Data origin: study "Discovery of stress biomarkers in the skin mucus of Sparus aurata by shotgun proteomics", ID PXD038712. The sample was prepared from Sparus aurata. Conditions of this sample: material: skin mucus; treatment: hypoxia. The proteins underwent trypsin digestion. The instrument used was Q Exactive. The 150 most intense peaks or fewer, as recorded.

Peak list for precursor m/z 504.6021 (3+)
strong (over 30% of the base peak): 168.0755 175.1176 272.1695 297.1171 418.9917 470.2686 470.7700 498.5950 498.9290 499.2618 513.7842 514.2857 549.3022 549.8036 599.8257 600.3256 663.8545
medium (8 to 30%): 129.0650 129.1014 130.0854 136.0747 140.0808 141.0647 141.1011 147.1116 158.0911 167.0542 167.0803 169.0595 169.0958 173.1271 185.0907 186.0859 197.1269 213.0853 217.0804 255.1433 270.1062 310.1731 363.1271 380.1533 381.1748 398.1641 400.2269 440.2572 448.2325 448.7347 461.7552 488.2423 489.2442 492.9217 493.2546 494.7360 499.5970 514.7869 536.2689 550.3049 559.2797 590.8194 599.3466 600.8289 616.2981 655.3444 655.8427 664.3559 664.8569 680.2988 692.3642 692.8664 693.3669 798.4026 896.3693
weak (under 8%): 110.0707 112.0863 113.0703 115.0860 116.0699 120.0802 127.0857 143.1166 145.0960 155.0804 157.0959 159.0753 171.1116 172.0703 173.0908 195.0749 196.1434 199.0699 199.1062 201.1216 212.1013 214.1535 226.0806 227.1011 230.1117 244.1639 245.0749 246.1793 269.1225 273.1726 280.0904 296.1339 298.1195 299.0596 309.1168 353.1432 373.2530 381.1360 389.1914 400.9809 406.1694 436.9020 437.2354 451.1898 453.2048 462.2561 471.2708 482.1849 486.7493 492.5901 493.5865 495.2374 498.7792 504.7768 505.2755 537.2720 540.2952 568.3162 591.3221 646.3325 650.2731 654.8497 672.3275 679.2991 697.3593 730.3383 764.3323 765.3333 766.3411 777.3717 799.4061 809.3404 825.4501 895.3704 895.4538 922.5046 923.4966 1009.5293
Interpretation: QGQTASPSRPEVVR [near certain]
PTMs: none
Matched intensity: 61%
Backbone bonds with an ion: 9 of 13
Source protein: Microtubule actin crosslinking factor 1 (MACF1, A0A671XC21)
Protein positions: 3620-3633
Species: Sparus aurata
Labelled peaks: 112.0863 is immonium R-NH3; 141.0647 is int(AS-H2O); 145.0960 is int(TA-CO); 155.0804 is int(TA-H2O); 157.0959 is int(SP-CO); 158.0911 is a(2); 159.0753 is int(AS); 167.0803 is int(SP-H2O); 168.0755 is b(2)-H2O; 169.0595 is b(2)-NH3; 173.0908 is int(TA); 175.1176 is y(1); 185.0907 is int(SP); 186.0859 is b(2); 199.1062 is int(PE-CO); 212.1013 is int(QT-H2O); 227.1011 is int(PE); 230.1117 is int(QT); 296.1339 is b(3)-H2O; 297.1171 is b(3)-NH3; 298.1195 is b(3)-NH3 M+1; 373.2530 is y(3); 398.1641 is b(4)-NH3; 461.7552 is y(8)-NH3++; 462.2561 is y(8)-NH3++ M+1; 470.2686 is y(8)++; 470.7700 is y(8)++ M+1; 471.2708 is y(8)++ M+2; 498.5950 is p-H2O+++; 498.9290 is p-H2O+++ M+1; 499.2618 is p-H2O+++ M+2; 499.5970 is p-H2O+++ M+3; 513.7842 is y(9)++; 514.2857 is y(9)++ M+1; 514.7869 is y(9)++ M+2; 540.2952 is y(10)-H2O++; 549.3022 is y(10)++; 549.8036 is y(10)++ M+1; 550.3049 is y(10)++ M+2; 590.8194 is y(11)-H2O++; 591.3221 is y(11)-H2O++ M+1; 599.3466 is y(5); 599.8257 is y(11)++; 600.3256 is y(11)++ M+1; 600.8289 is y(11)++ M+2; 654.8497 is y(12)-H2O++; 655.3444 is y(12)-NH3++; 655.8427 is y(12)-NH3++ M+1; 663.8545 is y(12)++; 664.3559 is y(12)++ M+1; 664.8569 is y(12)++ M+2; 692.3642 is y(13)++; 692.8664 is y(13)++ M+1; 693.3669 is y(13)++ M+2; 825.4501 is y(7)-NH3; 922.5046 is y(8)-NH3; 1009.5293 is y(9)-NH3